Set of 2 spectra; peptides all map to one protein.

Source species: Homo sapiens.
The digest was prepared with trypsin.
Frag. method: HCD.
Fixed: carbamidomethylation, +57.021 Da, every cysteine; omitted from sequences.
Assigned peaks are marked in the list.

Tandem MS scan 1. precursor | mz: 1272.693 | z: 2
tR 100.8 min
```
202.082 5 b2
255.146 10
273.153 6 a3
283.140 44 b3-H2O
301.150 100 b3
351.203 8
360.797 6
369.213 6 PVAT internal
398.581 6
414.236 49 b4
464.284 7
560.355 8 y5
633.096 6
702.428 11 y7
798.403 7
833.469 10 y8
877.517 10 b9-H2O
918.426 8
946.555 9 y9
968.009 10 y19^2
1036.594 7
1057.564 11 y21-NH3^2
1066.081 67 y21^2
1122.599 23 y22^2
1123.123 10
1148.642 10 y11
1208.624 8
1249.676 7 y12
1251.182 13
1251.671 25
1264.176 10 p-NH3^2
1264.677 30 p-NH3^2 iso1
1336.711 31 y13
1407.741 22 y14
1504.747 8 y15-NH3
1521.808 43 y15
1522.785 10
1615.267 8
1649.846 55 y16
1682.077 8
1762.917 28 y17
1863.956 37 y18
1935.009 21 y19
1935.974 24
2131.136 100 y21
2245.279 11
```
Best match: (+43.01)-GTVLPVATIQNASTAMLMAASVARK
Reliability: near certain

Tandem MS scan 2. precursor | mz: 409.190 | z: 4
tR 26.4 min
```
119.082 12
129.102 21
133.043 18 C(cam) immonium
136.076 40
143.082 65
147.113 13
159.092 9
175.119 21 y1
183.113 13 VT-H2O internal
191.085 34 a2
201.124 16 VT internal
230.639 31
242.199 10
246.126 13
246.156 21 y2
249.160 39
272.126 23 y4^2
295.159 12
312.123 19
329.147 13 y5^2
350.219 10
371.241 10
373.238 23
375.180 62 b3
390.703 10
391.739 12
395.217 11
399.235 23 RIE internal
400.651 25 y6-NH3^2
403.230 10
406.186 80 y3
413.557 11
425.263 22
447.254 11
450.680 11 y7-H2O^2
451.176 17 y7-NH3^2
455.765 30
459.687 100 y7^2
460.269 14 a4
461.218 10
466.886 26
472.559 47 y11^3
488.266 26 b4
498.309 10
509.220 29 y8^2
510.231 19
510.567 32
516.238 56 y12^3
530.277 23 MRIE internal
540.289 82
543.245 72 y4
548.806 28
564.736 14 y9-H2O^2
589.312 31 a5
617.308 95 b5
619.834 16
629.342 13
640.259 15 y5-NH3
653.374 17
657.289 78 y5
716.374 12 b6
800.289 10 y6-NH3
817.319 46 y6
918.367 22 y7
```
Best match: SMRIEVTCNHCAR
Reliability: near certain

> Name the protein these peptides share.
Zinc finger protein 687 (ZNF687, Q8N1G0).

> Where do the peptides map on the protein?
GTVLPVATIQNASTAMLMAASVARK (398-422), SMRIEVTCNHCAR (556-568).

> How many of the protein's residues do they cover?
Together they cover 38 out of 1237 residues (3%).